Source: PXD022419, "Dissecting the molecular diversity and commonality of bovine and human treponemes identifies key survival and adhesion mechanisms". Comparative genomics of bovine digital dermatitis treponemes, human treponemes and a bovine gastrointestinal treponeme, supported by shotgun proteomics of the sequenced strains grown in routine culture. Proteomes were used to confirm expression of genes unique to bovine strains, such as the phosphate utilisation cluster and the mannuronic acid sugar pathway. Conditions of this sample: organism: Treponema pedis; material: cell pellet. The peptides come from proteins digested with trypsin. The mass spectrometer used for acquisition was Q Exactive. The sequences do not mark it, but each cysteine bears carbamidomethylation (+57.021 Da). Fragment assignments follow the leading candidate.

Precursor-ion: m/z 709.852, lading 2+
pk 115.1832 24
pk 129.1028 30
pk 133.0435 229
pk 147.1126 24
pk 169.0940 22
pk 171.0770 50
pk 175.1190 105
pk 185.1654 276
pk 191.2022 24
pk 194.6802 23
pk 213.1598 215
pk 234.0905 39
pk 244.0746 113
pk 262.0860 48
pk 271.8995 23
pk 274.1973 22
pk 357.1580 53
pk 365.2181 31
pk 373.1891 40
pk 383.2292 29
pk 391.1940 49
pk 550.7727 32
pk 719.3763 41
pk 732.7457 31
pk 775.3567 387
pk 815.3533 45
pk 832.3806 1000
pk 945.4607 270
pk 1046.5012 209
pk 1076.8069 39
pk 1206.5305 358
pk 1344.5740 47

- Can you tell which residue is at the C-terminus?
  Arginine, R.

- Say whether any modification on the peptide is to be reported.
  Nope.

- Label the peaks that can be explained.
  175.12 [y1 +R] | 391.19 [y3 +SE] | 775.36 [y7] | 832.38 [y8 +G] | 945.46 [y9 +I] | 1046.50 [y10 +T] | 1206.53 [y11 +C] | 213.16 [b2 +IV] | 373.19 [b3 +C] | 815.35 [y8-NH3] | 185.17 [a2] | 234.09 [int. CT-CO] | 244.07 [int. CT-H2O] | 262.09 [int. CT] | 133.04 [immonium C(cam)]

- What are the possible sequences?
  #1 IVCTIGPASESER, 99%

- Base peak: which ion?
  The identity of the m/z 832.3806 peak is y8: the last 8 residues (GPASESER), charge 1+.

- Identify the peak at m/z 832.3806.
  m/z 832.3806 corresponds to y8, i.e. the last 8 residues (GPASESER), charge 1+.

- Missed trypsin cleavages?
  None present.

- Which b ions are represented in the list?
  b2 and b3.